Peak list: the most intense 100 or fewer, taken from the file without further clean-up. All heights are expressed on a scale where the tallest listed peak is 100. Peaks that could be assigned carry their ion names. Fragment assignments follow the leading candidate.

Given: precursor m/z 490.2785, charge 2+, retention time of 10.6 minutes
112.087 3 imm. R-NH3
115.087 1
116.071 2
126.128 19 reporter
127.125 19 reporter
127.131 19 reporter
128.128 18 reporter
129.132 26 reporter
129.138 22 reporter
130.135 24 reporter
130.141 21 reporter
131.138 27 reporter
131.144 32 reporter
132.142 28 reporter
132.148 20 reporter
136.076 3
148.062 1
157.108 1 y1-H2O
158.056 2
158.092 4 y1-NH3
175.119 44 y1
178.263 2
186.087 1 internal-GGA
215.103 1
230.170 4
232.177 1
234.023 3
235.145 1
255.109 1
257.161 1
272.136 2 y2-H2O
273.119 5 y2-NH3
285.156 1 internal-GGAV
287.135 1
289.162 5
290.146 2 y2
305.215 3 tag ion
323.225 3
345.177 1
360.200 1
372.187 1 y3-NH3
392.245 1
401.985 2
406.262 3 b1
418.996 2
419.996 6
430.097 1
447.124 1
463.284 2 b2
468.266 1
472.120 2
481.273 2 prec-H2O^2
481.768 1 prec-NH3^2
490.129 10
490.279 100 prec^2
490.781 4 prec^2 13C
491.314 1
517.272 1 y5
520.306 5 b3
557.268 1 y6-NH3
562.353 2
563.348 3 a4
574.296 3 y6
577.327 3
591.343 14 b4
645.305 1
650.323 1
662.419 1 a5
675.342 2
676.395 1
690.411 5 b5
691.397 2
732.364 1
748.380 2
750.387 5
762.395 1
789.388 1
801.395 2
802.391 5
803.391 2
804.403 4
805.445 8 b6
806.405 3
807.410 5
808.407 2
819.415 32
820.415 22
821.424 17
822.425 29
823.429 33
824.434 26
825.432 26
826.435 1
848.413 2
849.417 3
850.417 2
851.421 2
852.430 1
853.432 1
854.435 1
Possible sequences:
#1 (tmtpro)-TGGAVDR, probability 0.99
Modifications: a TMTpro tag on the N-terminus; Molecular formula: C34[13C]7H71N11[15N]2O14; Share of listed intensity explained: 62%; Cleavages seen: 6 of 6; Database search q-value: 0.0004; From protein: Tubulin polymerization-promoting protein family member 3 (Tppp3, Q9CRB6); Observed mass: 978.542 Da; Residues the ladder does not order: none

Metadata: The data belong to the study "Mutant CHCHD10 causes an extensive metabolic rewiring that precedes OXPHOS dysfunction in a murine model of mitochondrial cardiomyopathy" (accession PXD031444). Source organism: Mus musculus. Sample conditions: material: heart. Digestion was done with trypsin. Data were collected with HCD fragmentation on Orbitrap Fusion Lumos.